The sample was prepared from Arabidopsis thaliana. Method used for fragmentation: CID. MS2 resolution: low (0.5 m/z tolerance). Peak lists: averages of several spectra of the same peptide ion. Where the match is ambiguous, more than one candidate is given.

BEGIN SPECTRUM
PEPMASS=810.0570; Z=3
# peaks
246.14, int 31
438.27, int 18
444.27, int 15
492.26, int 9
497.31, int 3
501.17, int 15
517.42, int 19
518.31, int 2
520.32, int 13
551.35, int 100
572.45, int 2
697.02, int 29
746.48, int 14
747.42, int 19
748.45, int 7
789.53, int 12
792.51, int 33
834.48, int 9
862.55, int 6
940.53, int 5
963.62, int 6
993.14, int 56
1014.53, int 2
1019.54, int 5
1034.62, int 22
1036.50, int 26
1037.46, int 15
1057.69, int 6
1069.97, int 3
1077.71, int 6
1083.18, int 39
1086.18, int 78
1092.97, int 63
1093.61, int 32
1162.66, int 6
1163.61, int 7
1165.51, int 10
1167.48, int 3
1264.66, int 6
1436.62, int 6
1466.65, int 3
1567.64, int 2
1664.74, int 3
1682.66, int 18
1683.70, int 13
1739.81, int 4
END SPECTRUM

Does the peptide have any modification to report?
Yes, an iTRAQ 4-plex tag on the N-terminus and an iTRAQ 4-plex tag on K17.

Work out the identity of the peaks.
246.14  y2 +AR
746.48  y5 +LK(+144.10)D
517.42  y8²⁺ +ATD
1162.66  y9 +E
697.02  y11²⁺ +ET
993.14  y17²⁺
1057.69  y18²⁺ +E
1086.18  y19²⁺ +G
444.27  b3 +(+144.10)-IGE
747.42  b6 +SSE
834.48  b7 +S
1036.50  b9 +SD
1165.51  b10 +E
1466.65  b13 +TEA
1567.64  b14 +T
1682.66  b15 +D
1034.62  b17²⁺ +LK(+144.10)
940.53  y16-H2O²⁺
1083.18  b18-H2O²⁺
748.45  b6 M+1
1037.46  b9 M+1
1683.70  b15 M+1

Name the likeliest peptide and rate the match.
(+144.10)-IGESSESSDETEATDLK(+144.10)DAR (very strong)

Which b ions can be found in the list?
b3, b6, b7, b9, b10, b13, b14, b15 and b17.

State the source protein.
K(+) efflux antiporter 1, chloroplastic (KEA1, Q9ZTZ7), residues 114 to 133.

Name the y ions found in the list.
y2, y5, y8, y9, y11, y17, y18 and y19.